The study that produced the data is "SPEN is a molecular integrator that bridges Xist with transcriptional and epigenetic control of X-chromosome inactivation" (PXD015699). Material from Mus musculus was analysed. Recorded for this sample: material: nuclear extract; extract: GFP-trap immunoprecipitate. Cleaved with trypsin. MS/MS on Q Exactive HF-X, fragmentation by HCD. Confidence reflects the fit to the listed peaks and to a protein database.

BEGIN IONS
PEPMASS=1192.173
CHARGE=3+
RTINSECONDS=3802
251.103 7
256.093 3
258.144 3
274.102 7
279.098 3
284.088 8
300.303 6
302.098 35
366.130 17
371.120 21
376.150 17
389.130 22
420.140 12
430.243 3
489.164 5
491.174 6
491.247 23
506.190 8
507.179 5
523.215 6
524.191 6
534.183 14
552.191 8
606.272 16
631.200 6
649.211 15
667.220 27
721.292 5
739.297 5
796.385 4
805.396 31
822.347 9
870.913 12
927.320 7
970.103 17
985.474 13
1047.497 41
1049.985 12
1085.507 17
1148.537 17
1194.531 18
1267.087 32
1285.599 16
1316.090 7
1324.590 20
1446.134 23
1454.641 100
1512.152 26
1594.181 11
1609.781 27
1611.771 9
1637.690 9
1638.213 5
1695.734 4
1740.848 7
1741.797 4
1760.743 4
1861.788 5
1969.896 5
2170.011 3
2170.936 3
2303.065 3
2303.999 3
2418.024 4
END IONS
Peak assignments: 251.103 internal SY | 258.144 y2-H2O | 274.102 a3 | 279.098 internal YD | 284.088 b3-H2O | 302.098 b3 | 366.130 internal SYD | 371.120 b4-H2O | 376.150 internal YDP | 389.130 b4 | 491.174 internal DPYD | 491.247 y4 | 523.215 internal PYDF | 534.183 b5-H2O | 552.191 b5 | 606.272 y5 | 649.211 b6-H2O | 667.220 b6 | 721.292 y6 | 739.297 internal PYDFSE | 796.385 y14-H2O 2+ | 805.396 y14 2+ | 822.347 y7 | 870.913 y15 2+ | 985.474 y17 2+ | 1047.497 y9 | 1049.985 y18 2+ | 1085.507 y19 2+ | 1148.537 y10 | 1267.087 y22 2+ | 1285.599 y11 | 1316.090 y23-NH3 2+ | 1324.590 y23 2+ | 1446.134 y25-NH3 2+ | 1454.641 y25 2+ | 1512.152 y26 2+ | 1609.781 y14 | 2170.011 y19
Call: DGESYDPYDFSEAETQMPQVHTPKTDDSQEK (confident, 99%)
Elemental formula: C151H220N38O61S
Bond coverage: 18 of 30
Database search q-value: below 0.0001